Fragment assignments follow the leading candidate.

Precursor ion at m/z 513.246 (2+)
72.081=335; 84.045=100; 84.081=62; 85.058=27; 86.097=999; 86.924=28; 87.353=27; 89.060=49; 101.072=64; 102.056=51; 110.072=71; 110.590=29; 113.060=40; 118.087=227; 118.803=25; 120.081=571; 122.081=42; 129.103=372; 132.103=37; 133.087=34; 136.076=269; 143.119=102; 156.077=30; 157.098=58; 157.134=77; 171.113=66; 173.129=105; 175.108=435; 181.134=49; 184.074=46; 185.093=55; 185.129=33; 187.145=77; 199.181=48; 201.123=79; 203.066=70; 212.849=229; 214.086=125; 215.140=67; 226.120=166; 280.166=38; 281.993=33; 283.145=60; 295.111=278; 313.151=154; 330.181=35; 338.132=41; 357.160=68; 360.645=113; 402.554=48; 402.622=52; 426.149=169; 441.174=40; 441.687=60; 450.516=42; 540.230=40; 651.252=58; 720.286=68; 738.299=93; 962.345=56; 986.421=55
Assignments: 86.097 -> L/I immonium, 120.081 -> F immonium, 175.108 -> y_2, 72.081 -> V immonium, 295.111 -> b_2, 118.087 -> y_1, 426.149 -> b_3, 226.120 -> int(PQ), 313.151 -> int(PQS), 173.129 -> int(SL-CO), 143.119 -> int(LG-CO), 84.045 -> Q-NH3 immonium, 738.299 -> b_6, 201.123 -> int(SL), 720.286 -> b_6-H2O, 357.160 -> int(MPQ), 171.113 -> int(LG), 101.072 -> Q immonium, 651.252 -> b_5, 157.098 -> y_2-H2O
Best candidate: FM[Oxidation]MPQSLGV (95%)
Mods: oxidation on M2; Formula: C45H72N10O13S2; Theoretical neutral mass: 1024.4722 Da; Backbone bonds with an ion: 6 of 8; Protein: Cysteine protease ATG4B (ATG4B, Q9Y4P1); Location: 247-255; Species: Homo sapiens; Neutral mass: 1024.477 Da

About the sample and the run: The sample was obtained from Homo sapiens. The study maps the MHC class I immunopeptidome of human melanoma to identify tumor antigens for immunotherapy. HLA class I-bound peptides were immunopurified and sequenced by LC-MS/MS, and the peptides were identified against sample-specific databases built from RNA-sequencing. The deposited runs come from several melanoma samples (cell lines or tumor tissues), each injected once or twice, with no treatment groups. Sample details: extract: MHC class I immunoprecipitated peptides. Was there a digestion step? No, the peptides were measured without protease treatment. Analysis was carried out on orbitrap.